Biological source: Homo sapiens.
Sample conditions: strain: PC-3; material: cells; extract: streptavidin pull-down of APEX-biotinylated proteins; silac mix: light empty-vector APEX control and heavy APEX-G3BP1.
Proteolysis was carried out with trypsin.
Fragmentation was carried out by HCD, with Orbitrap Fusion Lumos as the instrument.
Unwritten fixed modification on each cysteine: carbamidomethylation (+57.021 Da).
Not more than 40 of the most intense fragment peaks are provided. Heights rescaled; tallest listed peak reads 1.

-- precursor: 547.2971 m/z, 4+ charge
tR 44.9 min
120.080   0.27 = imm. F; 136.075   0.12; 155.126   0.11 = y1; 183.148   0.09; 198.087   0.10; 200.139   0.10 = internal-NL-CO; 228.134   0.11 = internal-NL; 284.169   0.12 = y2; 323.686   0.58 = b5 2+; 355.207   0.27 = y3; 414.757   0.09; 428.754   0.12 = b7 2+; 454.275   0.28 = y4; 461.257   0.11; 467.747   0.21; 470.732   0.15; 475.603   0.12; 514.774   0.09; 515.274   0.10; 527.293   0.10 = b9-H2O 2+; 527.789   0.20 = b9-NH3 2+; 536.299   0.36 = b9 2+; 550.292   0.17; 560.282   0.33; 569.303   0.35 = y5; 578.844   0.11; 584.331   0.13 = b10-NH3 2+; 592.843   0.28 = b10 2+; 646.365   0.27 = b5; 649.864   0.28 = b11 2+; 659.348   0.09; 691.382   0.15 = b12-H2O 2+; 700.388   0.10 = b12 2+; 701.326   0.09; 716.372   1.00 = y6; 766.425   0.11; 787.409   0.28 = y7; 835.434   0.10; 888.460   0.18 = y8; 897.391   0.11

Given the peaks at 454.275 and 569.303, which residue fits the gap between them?
The residue matching the gap of 115.028 is aspartate (D), residue mass 115.027.

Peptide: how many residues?
Residue count: 19.

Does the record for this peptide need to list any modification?
Yes. To be listed: a heavy SILAC label on R2, a heavy SILAC label on K3 and a heavy SILAC label on K19.

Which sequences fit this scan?
LR[Label:13C(6)15N(4)]K[Label:13C(6)15N(2)]DDPLTNLNTAFDVAEK[Label:13C(6)15N(2)]
Chance of being right: 99%
Runners-up: none

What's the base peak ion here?
m/z 716.372 = y6; the last 6 residues (FDVAEK), charge 1+.

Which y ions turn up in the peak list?
y1, y2, y3, y4, y5, y6, y7 and y8.

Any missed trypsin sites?
None.

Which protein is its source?
Alpha-actinin-1 (ACTN1, P12814), residues 196 to 214.